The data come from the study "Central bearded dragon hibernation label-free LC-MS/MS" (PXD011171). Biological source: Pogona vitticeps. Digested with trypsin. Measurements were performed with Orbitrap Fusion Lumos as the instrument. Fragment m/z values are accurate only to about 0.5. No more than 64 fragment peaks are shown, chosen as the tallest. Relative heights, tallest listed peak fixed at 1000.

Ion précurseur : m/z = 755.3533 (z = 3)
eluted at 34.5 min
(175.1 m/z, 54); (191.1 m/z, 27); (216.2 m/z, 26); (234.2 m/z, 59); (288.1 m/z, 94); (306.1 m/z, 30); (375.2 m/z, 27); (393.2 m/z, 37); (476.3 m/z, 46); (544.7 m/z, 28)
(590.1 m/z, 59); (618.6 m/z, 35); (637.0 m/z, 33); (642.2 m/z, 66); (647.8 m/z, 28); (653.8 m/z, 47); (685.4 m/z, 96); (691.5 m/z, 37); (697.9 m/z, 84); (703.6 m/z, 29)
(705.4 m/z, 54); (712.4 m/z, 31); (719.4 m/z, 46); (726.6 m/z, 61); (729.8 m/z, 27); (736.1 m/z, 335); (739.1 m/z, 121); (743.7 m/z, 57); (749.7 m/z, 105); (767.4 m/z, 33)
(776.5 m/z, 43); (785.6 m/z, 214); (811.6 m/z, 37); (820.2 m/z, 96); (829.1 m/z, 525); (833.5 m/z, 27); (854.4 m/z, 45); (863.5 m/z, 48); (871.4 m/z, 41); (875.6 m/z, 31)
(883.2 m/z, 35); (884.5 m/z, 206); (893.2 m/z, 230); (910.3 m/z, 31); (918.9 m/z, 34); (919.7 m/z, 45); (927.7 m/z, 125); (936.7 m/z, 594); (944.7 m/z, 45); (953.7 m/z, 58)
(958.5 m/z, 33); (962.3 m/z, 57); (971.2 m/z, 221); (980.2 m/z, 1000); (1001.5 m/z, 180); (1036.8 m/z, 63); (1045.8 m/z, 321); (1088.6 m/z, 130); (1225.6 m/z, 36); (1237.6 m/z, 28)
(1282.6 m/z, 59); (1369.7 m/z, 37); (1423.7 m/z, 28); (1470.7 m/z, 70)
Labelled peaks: 234.2 [y2+], 476.3 [y4+], 705.4 [y6+], 833.5 [y7+], 1001.5 [y9+], 1088.6 [y10+], 1225.6 [y11+], 1282.6 [y12+], 1369.7 [y13+], 685.4 [y13++], 1470.7 [y14+], 736.1 [y14++], 785.6 [y15++], 829.1 [y16++], 893.2 [y17++], 936.7 [y18++], 980.2 [y19++], 1045.8 [y20++], 175.1 [b2+], 306.1 [b3+], 393.2 [b4+], 216.2 [y2-H2O+], 820.2 [y16-H2O++], 927.7 [y18-H2O++], 971.2 [y19-H2O++], 288.1 [b3-H2O+], 375.2 [b4-H2O+], 749.7 [parent-H2O+++]
Rank 1: SSMSSQSVTSGHSPAKNDLESK 0.99
PTMs: none; Chemical formula: C90H150N28O38S; Backbone bonds with an ion: 16 of 21; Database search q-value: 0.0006; From protein: LIM domain-binding protein 3 isoform X1 (LDB3, A0A6J0ULN4); Residues: 166-187; Observed mass: 2263.038 Da